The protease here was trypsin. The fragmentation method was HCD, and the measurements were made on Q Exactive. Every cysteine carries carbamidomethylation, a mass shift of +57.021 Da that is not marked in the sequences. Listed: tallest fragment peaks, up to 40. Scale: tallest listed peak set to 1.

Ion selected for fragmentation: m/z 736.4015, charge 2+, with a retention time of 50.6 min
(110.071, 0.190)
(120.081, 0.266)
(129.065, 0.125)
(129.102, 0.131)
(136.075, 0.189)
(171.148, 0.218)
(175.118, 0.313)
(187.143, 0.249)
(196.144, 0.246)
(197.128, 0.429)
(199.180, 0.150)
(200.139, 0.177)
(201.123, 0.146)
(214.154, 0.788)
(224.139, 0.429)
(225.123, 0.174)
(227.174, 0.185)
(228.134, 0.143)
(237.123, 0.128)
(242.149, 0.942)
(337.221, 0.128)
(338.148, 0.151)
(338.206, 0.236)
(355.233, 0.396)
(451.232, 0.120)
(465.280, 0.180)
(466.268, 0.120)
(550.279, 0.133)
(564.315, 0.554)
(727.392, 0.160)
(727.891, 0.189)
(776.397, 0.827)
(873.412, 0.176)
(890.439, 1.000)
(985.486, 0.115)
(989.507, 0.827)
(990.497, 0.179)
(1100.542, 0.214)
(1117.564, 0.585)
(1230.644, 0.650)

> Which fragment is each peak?
y7 at 890.439; b2 at 242.149; y6 at 776.397; y8 at 989.507; a2 at 214.154; y10 at 1230.644; y9 at 1117.564; y4 at 564.315; b2-H2O at 224.139; b3 at 355.233; y1 at 175.118; b3-NH3 at 338.206; y9-NH3 at 1100.542; prec-NH3^2 at 727.891; int LI at 227.174; b4-H2O at 465.280; int QV-CO at 200.139; y7-NH3 at 873.412; b2-NH3 at 225.123; prec-H2O^2 at 727.392; y2 at 338.148; int LI-CO at 199.180; int QV at 228.134; y9-H2O^2 at 550.279; b3-H2O at 337.221; y3 at 451.232; b4-NH3 at 466.268

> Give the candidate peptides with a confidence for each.
QLIQVNPDILM[Dioxidation]R
How sure: 0.90
Could also be: none

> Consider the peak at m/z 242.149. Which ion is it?
mz=242.149; ion=b2; description=the first 2 residues (QL), charge 1+

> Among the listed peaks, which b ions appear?
b2 and b3.

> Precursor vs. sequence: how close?
Theoretical m/z 736.4005; mass error +1.4 ppm.